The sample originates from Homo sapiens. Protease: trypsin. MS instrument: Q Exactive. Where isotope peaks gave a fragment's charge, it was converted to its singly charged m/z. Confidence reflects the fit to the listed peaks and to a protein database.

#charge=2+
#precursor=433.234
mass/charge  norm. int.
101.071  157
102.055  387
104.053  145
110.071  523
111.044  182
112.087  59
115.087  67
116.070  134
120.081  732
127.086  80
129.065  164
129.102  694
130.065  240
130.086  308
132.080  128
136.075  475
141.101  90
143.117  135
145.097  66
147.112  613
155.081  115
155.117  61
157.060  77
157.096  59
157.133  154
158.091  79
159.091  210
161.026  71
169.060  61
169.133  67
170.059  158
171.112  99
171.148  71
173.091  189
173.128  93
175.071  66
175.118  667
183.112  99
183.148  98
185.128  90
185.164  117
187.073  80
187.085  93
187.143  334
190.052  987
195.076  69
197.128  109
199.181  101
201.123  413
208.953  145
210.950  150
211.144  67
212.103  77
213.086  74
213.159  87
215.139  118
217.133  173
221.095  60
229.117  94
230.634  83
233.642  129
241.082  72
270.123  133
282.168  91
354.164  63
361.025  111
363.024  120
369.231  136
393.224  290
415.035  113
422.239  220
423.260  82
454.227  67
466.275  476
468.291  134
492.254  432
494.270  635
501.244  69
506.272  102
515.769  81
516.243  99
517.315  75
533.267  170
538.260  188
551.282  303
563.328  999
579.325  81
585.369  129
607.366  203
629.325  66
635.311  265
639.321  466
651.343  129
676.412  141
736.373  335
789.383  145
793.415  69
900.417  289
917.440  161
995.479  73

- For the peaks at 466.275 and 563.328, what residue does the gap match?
  The interval measures 97.053 and matches proline (P), residue mass 97.053.

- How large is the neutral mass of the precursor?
  It is 864.453 Da, since (m/z − 1.00728) × 2 gives that value.

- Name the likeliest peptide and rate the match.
  [Acetyl]-M[Oxidation]LPPPPR
Certainty: secure

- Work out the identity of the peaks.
  * 104.05 = immonium M
* 112.09 = immonium R-NH3
* 158.09 = y1-NH3+
* 175.12 = y1+
* 190.05 = b1+
* 233.64 = y4++
* 282.17 = y5++
* 466.28 = y4+
* 563.33 = y5+
* 676.41 = y6+

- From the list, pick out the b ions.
  b1.

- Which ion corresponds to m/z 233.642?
  The signal at m/z 233.642 is annotated y4++: the last 4 residues (PPPR), charge 2+.